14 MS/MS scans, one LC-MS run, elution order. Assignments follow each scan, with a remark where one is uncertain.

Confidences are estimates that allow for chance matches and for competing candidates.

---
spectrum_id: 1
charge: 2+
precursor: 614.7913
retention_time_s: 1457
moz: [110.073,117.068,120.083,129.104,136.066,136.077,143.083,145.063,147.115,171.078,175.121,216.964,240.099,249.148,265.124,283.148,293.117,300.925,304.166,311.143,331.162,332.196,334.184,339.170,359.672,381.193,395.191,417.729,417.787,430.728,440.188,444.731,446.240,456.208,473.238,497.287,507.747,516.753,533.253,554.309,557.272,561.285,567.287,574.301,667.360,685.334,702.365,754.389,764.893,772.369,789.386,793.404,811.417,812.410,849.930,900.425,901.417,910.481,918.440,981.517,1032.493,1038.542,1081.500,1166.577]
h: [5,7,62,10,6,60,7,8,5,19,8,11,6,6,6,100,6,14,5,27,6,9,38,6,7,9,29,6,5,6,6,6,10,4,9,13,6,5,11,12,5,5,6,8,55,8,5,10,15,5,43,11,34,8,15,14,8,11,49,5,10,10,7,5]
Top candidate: FYESQQNGQK, probability 99%
Modifications: none; Molecular formula: C53H77N15O19; Monoisotopic mass: 1227.5520 Da; Order not fixed by the main ion series: G8-Q9
Fragment assignments: 147.12 [y1] | 332.20 [y3] | 446.24 [y4] | 574.30 [y5] | 702.37 [y6] | 789.39 [y7] | 918.44 [y8] | 1081.50 [y9] | 311.14 [b2] | 440.19 [b3] | 129.10 [y1-H2O] | 557.27 [y5-NH3] | 685.33 [y6-NH3] | 772.37 [y7-NH3] | 900.43 [y8-H2O] | 901.42 [y8-NH3] | 283.15 [a2] | 293.12 [internal-YE] | 120.08 [immonium F] | 136.08 [immonium Y]

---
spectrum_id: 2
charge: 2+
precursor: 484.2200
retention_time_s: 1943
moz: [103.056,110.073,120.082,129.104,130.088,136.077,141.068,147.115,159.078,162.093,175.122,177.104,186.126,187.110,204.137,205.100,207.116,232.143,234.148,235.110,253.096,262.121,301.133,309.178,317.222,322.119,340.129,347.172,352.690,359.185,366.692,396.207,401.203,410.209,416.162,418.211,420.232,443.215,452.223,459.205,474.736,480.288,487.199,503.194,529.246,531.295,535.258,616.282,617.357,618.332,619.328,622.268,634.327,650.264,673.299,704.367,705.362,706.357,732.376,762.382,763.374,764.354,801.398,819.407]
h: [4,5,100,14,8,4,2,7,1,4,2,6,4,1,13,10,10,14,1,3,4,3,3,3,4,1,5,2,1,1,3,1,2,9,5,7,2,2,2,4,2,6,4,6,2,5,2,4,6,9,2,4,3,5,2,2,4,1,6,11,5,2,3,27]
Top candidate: ADM[Oxidation]VDWSK, probability 90%
Modifications: oxidation on M3; Molecular formula: C41H62N10O15S; Monoisotopic mass: 966.4117 Da; Order not fixed by the main ion series: A1-M3
Fragment assignments: 147.12 [y1] | 234.15 [y2] | 420.23 [y3] | 535.26 [y4] | 634.33 [y5] | 129.10 [y1-H2O] | 130.09 [y1-NH3] | 159.08 [a2] | 452.22 [prec-CH4SO²⁺]

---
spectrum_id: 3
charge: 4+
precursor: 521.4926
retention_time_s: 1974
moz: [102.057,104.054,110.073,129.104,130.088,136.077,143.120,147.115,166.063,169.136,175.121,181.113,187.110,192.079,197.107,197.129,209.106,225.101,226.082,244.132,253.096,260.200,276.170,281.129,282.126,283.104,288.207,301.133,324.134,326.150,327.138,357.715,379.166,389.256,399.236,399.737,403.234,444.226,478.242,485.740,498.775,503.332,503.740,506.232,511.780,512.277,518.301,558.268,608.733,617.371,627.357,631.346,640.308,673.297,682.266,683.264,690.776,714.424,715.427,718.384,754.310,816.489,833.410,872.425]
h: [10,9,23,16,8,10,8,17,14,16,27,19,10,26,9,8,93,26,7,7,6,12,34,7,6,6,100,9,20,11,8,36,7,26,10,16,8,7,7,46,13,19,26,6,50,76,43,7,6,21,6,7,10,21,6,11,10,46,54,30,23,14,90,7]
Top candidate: TREGNDMYHEM[Oxidation]AESGVLK, probability 75%; alternatively TREGNDM[Oxidation]YHEMAESGVLK, probability 10%
Fragment assignments for the leading candidate: 147.12 [y1] | 260.20 [y2] | 640.31 [y11²⁺] | 444.23 [b4] | 558.27 [b5] | 673.30 [b6] | 690.78 [b11²⁺] | 129.10 [y1-H2O] | 130.09 [y1-NH3] | 833.41 [y8-NH3] | 682.27 [b11-NH3²⁺] | 102.06 [immonium E] | 104.05 [immonium M] | 110.07 [immonium H] | 136.08 [immonium Y]

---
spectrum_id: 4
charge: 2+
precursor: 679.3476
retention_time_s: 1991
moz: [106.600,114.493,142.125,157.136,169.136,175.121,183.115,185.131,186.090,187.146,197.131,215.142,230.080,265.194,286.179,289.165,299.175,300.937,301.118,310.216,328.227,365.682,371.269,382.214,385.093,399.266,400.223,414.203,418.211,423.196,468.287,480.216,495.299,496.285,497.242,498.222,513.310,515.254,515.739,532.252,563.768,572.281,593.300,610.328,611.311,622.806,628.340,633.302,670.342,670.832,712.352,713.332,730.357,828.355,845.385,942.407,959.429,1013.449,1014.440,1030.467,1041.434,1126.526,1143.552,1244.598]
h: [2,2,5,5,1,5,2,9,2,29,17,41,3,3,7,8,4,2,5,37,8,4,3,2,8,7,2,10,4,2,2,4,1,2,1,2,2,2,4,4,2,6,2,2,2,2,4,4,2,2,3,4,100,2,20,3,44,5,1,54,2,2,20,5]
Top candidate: ITIANDPTNENR, probability 99%
Modifications: none; Molecular formula: C55H92N18O22; Monoisotopic mass: 1356.6634 Da; Order not fixed by the main ion series: none
Fragment assignments: 175.12 [y1] | 289.17 [y2] | 418.21 [y3] | 532.25 [y4] | 633.30 [y5] | 730.36 [y6] | 365.68 [y6²⁺] | 845.39 [y7] | 423.20 [y7²⁺] | 959.43 [y8] | 480.22 [y8²⁺] | 1030.47 [y9] | 515.74 [y9²⁺] | 1143.55 [y10] | 572.28 [y10²⁺] | 1244.60 [y11] | 622.81 [y11²⁺] | 215.14 [b2] | 328.23 [b3] | 399.27 [b4] | 513.31 [b5] | 628.34 [b6] | 712.35 [y6-H2O] | 713.33 [y6-NH3] | 828.36 [y7-NH3] | 942.41 [y8-NH3] | 1013.45 [y9-NH3] | 1126.53 [y10-NH3] | 563.77 [y10-NH3²⁺] | 197.13 [b2-H2O] | 310.22 [b3-H2O] | 495.30 [b5-H2O] | 496.29 [b5-NH3] | 610.33 [b6-H2O] | 611.31 [b6-NH3] | 187.15 [a2] | 371.27 [a4] | 670.34 [prec-H2O²⁺] | 670.83 [prec-NH3²⁺] | 157.14 [internal-IA-CO] | 185.13 [internal-IA] | 186.09 [internal-AN] | 230.08 [internal-ND] | 286.18 [internal-TIA] | 299.18 [internal-IAN] | 301.12 [internal-AND] | 400.22 [internal-TIAN] | 414.20 [internal-IAND]

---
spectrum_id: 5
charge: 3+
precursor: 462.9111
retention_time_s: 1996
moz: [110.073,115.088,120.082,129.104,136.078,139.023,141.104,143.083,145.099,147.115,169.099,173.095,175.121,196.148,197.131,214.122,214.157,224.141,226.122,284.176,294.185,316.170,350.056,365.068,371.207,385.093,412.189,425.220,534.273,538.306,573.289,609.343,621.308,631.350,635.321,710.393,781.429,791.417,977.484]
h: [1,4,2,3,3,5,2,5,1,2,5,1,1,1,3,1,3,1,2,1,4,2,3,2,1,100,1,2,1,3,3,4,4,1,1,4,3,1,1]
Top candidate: QLPAGEGISYSHK, probability 90%
Modifications: none; Molecular formula: C61H95N17O20; Monoisotopic mass: 1385.6939 Da; Order not fixed by the main ion series: Q1-L2, P3-A4, G5-E6, G7-I8
Fragment assignments: 147.12 [y1] | 284.18 [y2] | 371.21 [y3] | 534.27 [y4] | 621.31 [y5] | 791.42 [y7] | 977.48 [y9] | 573.29 [y11²⁺] | 129.10 [y1-H2O] | 224.14 [b2-H2O] | 635.32 [b7-H2O] | 214.16 [a2] | 110.07 [immonium H] | 136.08 [immonium Y]

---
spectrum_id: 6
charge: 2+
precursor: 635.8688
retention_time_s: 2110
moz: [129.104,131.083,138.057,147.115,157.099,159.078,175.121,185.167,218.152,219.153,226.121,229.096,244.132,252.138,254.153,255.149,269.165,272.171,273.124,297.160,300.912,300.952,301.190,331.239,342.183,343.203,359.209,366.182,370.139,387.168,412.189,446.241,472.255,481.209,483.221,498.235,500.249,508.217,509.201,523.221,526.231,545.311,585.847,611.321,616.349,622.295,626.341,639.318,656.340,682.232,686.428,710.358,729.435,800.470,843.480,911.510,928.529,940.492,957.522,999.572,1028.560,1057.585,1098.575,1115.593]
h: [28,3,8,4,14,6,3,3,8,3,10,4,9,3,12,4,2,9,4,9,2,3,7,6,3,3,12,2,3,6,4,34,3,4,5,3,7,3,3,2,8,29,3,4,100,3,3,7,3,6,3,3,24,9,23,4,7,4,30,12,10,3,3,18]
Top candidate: ASIAQNNQIIAK, probability 90%
Modifications: none; Molecular formula: C54H95N17O18; Monoisotopic mass: 1269.7041 Da; Order not fixed by the main ion series: A1-S2, N7-I9
Fragment assignments: 147.12 [y1] | 218.15 [y2] | 331.24 [y3] | 686.43 [y6] | 800.47 [y7] | 928.53 [y8] | 999.57 [y9] | 159.08 [b2] | 343.20 [b4] | 940.49 [b9] | 129.10 [y1-H2O] | 911.51 [y8-NH3] | 254.15 [b3-H2O] | 131.08 [a2] | 219.15 [y2 13C]
Further peaks fit a co-eluting peptide: GVSANNIAVSSPR, 2+, precursor 636.35. Ions: 157.10 [b2] | 175.12 [y1] | 244.13 [b3] | 359.21 [y3] | 446.24 [y4] | 545.31 [y5] | 616.35 [y6] | 656.34 [b7] | 729.44 [y7] | 843.48 [y8] | 957.52 [y9] | 1028.56 [y10] | 1115.59 [y11]

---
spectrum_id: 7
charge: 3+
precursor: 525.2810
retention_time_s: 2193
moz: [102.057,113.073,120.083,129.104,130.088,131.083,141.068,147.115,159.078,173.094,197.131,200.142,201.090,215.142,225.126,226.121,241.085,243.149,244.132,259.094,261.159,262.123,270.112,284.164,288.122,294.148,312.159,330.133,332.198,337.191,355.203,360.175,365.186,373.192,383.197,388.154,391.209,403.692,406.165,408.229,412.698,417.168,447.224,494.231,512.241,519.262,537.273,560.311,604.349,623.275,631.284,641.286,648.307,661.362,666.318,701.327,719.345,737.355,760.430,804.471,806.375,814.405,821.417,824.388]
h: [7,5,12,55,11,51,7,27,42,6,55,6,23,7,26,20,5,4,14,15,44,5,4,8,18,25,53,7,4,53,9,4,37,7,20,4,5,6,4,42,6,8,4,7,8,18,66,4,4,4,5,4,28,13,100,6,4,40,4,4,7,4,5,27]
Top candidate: AEKNEELVTLDGQK, probability 99%
Modifications: none; Molecular formula: C66H112N18O26; Monoisotopic mass: 1572.7995 Da; Order not fixed by the main ion series: A1-E2, K3-L7, G12-Q13
Fragment assignments: 147.12 [y1] | 332.20 [y3] | 447.22 [y4] | 560.31 [y5] | 661.36 [y6] | 760.43 [y7] | 201.09 [b2] | 814.41 [b7] | 129.10 [y1-H2O] | 130.09 [y1-NH3] | 312.16 [b3-NH3] | 173.09 [a2] | 102.06 [immonium E]

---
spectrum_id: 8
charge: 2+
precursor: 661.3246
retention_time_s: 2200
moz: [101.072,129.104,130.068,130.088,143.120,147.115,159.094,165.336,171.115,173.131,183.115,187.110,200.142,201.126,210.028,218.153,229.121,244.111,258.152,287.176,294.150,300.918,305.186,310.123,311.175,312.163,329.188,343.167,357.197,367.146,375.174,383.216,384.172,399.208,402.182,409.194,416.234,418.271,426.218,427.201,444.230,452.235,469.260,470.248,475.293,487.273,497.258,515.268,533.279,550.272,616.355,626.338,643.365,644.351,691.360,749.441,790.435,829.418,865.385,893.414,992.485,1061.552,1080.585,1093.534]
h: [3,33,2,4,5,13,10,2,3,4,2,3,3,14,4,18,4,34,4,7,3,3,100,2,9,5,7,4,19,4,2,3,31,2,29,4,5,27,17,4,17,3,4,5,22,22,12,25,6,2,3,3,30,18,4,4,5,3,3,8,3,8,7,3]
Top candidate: EVTVDEVNAAM[Oxidation]K, probability 90%
Modifications: oxidation on M11; Molecular formula: C54H92N14O22S; Monoisotopic mass: 1320.6231 Da; Order not fixed by the main ion series: E1-V2, D5-V7, N8-A10
Fragment assignments: 147.12 [y1] | 294.15 [y2] | 550.27 [y5] | 893.41 [y8] | 992.49 [y9] | 1093.53 [y10] | 229.12 [b2] | 129.10 [y1-H2O] | 130.09 [y1-NH3] | 829.42 [y8-CH4SO] | 312.16 [b3-H2O] | 201.13 [a2]
Further peaks fit a co-eluting peptide: MKDGVVIMNASR, 2+, precursor 660.85. Ions: 375.17 [b3] | 691.36 [y6] | 790.44 [y7] | 1061.55 [y10]

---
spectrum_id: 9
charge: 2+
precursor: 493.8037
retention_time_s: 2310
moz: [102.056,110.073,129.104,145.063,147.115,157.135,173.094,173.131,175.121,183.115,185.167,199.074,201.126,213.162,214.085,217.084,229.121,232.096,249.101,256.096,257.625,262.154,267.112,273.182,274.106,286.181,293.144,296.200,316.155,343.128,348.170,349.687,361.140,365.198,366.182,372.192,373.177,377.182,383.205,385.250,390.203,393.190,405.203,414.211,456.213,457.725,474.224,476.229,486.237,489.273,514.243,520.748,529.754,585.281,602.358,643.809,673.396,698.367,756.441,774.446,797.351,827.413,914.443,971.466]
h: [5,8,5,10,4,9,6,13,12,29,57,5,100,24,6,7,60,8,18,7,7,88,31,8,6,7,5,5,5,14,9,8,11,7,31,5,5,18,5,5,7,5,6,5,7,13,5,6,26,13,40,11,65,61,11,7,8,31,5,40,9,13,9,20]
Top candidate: LVTAIVQDK, probability 99%
Modifications: none; Molecular formula: C44H79N11O14; Monoisotopic mass: 985.5808 Da; Order not fixed by the main ion series: L1-V2, Q7-D8
Fragment assignments: 147.12 [y1] | 390.20 [y3] | 489.27 [y4] | 602.36 [y5] | 673.40 [y6] | 774.45 [y7] | 213.16 [b2] | 385.25 [b4] | 129.10 [y1-H2O] | 372.19 [y3-H2O] | 373.18 [y3-NH3] | 756.44 [y7-H2O] | 296.20 [b3-H2O] | 185.17 [a2]

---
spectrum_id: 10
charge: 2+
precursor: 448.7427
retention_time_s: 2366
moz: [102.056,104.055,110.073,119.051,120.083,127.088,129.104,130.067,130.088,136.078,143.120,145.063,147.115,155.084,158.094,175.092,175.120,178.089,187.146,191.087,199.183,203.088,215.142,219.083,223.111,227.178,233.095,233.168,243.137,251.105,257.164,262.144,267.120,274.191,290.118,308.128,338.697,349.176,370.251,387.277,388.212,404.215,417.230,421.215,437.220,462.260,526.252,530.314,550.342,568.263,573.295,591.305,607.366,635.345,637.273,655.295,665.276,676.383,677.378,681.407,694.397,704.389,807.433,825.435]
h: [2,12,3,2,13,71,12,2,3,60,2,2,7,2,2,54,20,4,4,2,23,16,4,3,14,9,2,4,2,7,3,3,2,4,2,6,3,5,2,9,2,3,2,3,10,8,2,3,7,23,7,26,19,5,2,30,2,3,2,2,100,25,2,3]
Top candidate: AMSGYLVR, probability 99%
Modifications: none; Molecular formula: C39H65N11O11S; Monoisotopic mass: 895.4586 Da; Order not fixed by the main ion series: none
Fragment assignments: 175.12 [y1] | 274.19 [y2] | 387.28 [y3] | 550.34 [y4] | 607.37 [y5] | 694.40 [y6] | 825.44 [y7] | 203.09 [b2] | 290.12 [b3] | 158.09 [y1-NH3] | 257.16 [y2-NH3] | 370.25 [y3-NH3] | 676.38 [y6-H2O] | 338.70 [y6-H2O²⁺] | 807.43 [y7-H2O] | 404.22 [y7-H2O²⁺] | 175.09 [a2] | 145.06 [internal-SG] | 191.09 [internal-MS-CO] | 219.08 [internal-MS] | 308.13 [internal-SGY] | 421.22 [internal-SGYL] | 104.06 [immonium M] | 136.08 [immonium Y]

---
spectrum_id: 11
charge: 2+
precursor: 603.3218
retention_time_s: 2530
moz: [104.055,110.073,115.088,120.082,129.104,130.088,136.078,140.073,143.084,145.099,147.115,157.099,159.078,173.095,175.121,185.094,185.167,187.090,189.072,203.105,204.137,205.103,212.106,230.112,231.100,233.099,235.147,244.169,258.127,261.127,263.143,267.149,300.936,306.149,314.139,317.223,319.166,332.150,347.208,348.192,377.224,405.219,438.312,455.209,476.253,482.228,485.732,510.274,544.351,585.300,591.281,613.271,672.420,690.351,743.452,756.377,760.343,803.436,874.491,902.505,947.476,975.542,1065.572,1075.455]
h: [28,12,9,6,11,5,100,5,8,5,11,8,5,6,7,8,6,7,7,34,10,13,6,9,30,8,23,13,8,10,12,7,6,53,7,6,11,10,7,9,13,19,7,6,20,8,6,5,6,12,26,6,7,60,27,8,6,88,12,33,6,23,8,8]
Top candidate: TETMAQNLGIK, probability 99%
Modifications: none; Molecular formula: C50H88N14O18S; Monoisotopic mass: 1204.6122 Da; Order not fixed by the main ion series: T1-E2, A5-Q6, N7-L8, G9-I10
Fragment assignments: 147.12 [y1] | 317.22 [y3] | 544.35 [y5] | 743.45 [y7] | 874.49 [y8] | 975.54 [y9] | 231.10 [b2] | 332.15 [b3] | 129.10 [y1-H2O] | 130.09 [y1-NH3] | 314.14 [b3-H2O] | 203.11 [a2] | 104.06 [immonium M]

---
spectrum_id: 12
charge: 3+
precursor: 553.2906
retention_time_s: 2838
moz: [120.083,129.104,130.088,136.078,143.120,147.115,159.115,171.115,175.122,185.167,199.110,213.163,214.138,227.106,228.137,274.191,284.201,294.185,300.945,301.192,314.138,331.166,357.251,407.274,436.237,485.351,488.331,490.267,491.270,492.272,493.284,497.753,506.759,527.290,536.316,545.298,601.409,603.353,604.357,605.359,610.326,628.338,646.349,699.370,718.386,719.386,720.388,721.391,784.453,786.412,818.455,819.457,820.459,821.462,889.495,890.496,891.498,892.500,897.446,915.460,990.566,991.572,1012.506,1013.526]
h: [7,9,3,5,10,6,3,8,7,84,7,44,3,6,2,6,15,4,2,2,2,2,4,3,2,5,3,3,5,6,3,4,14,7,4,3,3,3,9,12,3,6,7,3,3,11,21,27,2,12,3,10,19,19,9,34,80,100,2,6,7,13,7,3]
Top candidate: KSDLTTPESYELFK, probability 99%
Modifications: none; Molecular formula: C75H116N16O26; Monoisotopic mass: 1656.8247 Da; Order not fixed by the main ion series: K1-D3, L4-T5
Fragment assignments: 147.12 [y1] | 294.19 [y2] | 407.27 [y3] | 536.32 [y4] | 699.37 [y5] | 786.41 [y6] | 915.46 [y7] | 1012.51 [y8] | 506.76 [y8²⁺] | 331.17 [b3] | 545.30 [b5] | 646.35 [b6] | 129.10 [y1-H2O] | 130.09 [y1-NH3] | 897.45 [y7-H2O] | 497.75 [y8-H2O²⁺] | 199.11 [b2-NH3] | 314.14 [b3-NH3] | 527.29 [b5-H2O] | 628.34 [b6-H2O] | 120.08 [immonium F] | 136.08 [immonium Y]

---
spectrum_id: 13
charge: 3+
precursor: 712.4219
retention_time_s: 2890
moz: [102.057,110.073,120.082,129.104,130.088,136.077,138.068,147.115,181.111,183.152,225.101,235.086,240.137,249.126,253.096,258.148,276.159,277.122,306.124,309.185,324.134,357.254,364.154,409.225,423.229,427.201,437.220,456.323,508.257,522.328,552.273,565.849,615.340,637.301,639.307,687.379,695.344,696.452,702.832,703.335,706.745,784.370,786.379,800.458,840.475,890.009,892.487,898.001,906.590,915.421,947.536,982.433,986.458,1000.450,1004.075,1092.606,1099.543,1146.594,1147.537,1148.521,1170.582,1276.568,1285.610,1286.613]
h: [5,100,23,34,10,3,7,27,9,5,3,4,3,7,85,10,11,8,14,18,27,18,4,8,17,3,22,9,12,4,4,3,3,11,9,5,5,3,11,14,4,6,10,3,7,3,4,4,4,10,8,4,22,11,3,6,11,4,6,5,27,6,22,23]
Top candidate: KLVLNQPIHSLGYTDVPLK, probability 99%
Modifications: none; Molecular formula: C99H163N25O27; Monoisotopic mass: 2134.2150 Da; Order not fixed by the main ion series: L4-Q6, P7-I8, G12-D15, P17-L18
Fragment assignments: 147.12 [y1] | 357.25 [y3] | 456.32 [y4] | 892.49 [y8] | 1092.61 [y10] | 615.34 [y11²⁺] | 898.00 [y16²⁺] | 947.54 [y17²⁺] | 1004.08 [y18²⁺] | 696.45 [b6] | 906.59 [b8] | 522.33 [b9²⁺] | 565.85 [b10²⁺] | 840.48 [b15²⁺] | 890.01 [b16²⁺] | 129.10 [y1-H2O] | 130.09 [y1-NH3] | 706.75 [prec-NH3³⁺] | 240.14 [internal-SLG-H2O] | 258.15 [internal-SLG] | 110.07 [immonium H] | 136.08 [immonium Y]
Further peaks fit a co-eluting peptide: HDALAEFSEFEK, 2+, precursor 711.84. Ions: 253.10 [b2] | 276.16 [y2] | 324.13 [b3] | 423.23 [y3] | 437.22 [b4] | 508.26 [b5] | 552.27 [y4] | 637.30 [b6] | 639.31 [y5] | 784.37 [b7] | 786.38 [y6] | 915.42 [y7] | 986.46 [y8] | 1000.45 [b9] | 1099.54 [y9] | 1170.58 [y10] | 1276.57 [b11] | 1285.61 [y11]

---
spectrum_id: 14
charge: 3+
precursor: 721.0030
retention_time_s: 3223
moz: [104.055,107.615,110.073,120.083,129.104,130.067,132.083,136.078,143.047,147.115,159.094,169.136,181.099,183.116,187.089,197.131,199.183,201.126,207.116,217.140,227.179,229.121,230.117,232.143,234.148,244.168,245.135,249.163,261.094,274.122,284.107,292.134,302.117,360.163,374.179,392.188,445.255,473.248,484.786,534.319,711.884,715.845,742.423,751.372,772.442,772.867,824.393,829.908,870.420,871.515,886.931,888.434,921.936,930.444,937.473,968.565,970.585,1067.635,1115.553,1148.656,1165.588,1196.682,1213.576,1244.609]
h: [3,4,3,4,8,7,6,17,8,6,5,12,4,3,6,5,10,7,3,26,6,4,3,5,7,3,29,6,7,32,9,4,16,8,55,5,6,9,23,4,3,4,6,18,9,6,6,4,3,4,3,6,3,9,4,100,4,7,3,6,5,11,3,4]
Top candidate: DWSDLNWENIHPYQESK, probability 99%
Modifications: none; Molecular formula: C97H133N25O32; Monoisotopic mass: 2159.9548 Da; Order not fixed by the main ion series: D1-W2, D4-L5, N9-I10, P12-E15
Fragment assignments: 147.12 [y1] | 234.15 [y2] | 751.37 [y6] | 888.43 [y7] | 1115.55 [y9] | 1244.61 [y10] | 715.85 [y11²⁺] | 772.87 [y12²⁺] | 886.93 [y14²⁺] | 930.44 [y15²⁺] | 302.12 [b2] | 129.10 [y1-H2O] | 870.42 [y7-H2O] | 921.94 [y15-NH3²⁺] | 284.11 [b2-H2O] | 274.12 [a2] | 110.07 [immonium H] | 136.08 [immonium Y] | 159.09 [immonium W]
Further peaks fit a co-eluting peptide: IMEVPVGEQLIGR, 2+, precursor 720.91. Ions: 232.14 [y2] | 245.14 [b2] | 374.18 [b3] | 473.25 [b4] | 772.44 [y7] | 871.52 [y8] | 968.57 [y9] | 1067.64 [y10] | 1196.68 [y11]

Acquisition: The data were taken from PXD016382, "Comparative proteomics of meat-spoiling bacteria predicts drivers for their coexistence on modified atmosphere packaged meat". Sample conditions: material: bacterial cells; medium: meat simulation medium; time: exponential growth phase. Digestion: trypsin. The peptide ions were fragmented by HCD; the mass spectrometer was Q Exactive HF-X.